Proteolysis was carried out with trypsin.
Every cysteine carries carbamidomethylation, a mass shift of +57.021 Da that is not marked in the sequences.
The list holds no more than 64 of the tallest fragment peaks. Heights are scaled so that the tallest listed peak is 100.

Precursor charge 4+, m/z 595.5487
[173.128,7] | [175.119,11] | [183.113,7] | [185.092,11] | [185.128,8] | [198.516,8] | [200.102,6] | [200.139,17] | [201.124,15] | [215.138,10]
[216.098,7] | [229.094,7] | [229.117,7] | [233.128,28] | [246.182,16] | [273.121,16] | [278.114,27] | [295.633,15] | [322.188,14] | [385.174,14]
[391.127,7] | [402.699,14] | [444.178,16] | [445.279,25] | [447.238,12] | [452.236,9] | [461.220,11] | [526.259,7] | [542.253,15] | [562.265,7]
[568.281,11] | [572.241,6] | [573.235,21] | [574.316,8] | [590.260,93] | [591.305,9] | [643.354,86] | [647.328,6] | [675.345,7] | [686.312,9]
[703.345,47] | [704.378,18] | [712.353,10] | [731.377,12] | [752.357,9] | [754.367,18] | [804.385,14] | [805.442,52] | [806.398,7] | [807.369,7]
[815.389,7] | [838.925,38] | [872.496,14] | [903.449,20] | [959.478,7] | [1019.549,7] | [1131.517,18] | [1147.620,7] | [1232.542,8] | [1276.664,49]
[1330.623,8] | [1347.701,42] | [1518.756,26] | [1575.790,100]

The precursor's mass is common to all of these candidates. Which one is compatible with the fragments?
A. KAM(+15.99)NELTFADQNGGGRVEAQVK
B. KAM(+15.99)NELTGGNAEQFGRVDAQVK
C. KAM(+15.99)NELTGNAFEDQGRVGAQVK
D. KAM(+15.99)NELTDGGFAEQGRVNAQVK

B. Matched b and y ions by option: 13 for A, 20 for B, 12 for C and 11 for D.

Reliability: almost certain
Interpreted peaks: 1575.790 = y15, 590.260 = b5, 1276.664 = y11, 703.345 = b6, 1347.701 = y12, 838.925 = y16²⁺, 1518.756 = y14, 445.279 = y4, 573.235 = b5-NH3, 200.139 = b2, 246.182 = y2, 295.633 = b5²⁺, 804.385 = b7, 402.699 = b7²⁺, 872.496 = y8, 731.377 = y13²⁺, 461.220 = b4, 215.138 = internal-LT, 686.312 = b6-NH3, 1232.542 = b12, 574.316 = y10²⁺, 216.098 = internal-TGG, 562.265 = a5, 1019.549 = y9, 1147.620 = y10, 526.259 = b5-CH4SO, 183.113 = b2-NH3, 229.094 = internal-GGN, 391.127 = internal-M(+15.99)NE, 675.345 = a6, 572.241 = b5-H2O, 200.102 = internal-AQ